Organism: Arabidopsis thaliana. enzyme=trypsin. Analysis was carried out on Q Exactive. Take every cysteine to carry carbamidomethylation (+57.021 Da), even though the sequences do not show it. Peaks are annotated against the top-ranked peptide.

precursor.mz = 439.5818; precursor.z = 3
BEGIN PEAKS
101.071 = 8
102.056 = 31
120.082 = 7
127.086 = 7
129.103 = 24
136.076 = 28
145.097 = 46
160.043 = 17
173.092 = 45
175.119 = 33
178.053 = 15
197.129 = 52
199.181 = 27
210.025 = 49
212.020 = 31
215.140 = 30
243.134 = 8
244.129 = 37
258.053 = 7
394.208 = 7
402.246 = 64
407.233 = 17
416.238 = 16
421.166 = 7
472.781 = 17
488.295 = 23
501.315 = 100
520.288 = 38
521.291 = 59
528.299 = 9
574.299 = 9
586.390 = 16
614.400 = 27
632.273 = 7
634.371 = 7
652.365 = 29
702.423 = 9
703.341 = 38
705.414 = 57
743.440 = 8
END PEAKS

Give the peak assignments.
175.119: y1
402.246: y3
501.315: y4
614.400: y5
743.440: y6
574.299: b5
703.341: b6
127.086: a2
101.071: imm(Q)
102.056: imm(E)
136.076: imm(Y)

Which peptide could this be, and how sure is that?
GPKYQEIVNIR (confident, 99%)

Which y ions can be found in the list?
y1, y3, y4, y5 and y6.